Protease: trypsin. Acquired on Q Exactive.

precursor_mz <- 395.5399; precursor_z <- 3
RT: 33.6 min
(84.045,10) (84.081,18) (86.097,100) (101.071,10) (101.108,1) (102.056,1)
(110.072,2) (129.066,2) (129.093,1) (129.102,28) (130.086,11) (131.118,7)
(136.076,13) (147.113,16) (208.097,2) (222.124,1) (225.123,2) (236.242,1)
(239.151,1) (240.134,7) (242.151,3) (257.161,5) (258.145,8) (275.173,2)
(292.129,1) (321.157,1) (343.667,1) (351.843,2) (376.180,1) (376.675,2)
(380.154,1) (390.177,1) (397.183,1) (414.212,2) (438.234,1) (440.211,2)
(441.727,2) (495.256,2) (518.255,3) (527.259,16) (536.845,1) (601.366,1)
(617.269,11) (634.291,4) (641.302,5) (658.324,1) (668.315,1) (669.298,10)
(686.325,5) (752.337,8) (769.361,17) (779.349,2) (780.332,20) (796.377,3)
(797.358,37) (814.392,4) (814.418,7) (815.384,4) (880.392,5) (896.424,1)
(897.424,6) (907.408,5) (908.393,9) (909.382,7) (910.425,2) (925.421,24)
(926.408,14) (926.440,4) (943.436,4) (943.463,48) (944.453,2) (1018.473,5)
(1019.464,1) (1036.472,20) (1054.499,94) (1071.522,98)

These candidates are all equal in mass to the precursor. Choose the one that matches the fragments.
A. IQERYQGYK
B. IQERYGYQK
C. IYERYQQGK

Result: B, IQERYGYQK.

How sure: 99%
Assigned peaks: 84.045 is imm E-H2O, 84.081 is imm K-NH3, 86.097 is imm L/I, 101.071 is imm Q, 101.108 is imm K, 102.056 is imm E, 129.102 is y1-H2O, 130.086 is y1-NH3, 136.076 is imm Y, 147.113 is y1, 225.123 is b2-NH3, 242.151 is b2, 257.161 is y2-H2O, 258.145 is y2-NH3, 275.173 is y2, 292.129 is internal-YQ, 414.212 is internal-QER, 438.234 is y3, 495.256 is y4, 527.259 is y8-H2O++, 641.302 is y5-NH3, 658.324 is y5, 814.418 is y6, 926.440 is y7-NH3, 943.463 is y7, 1054.499 is y8-NH3, 1071.522 is y8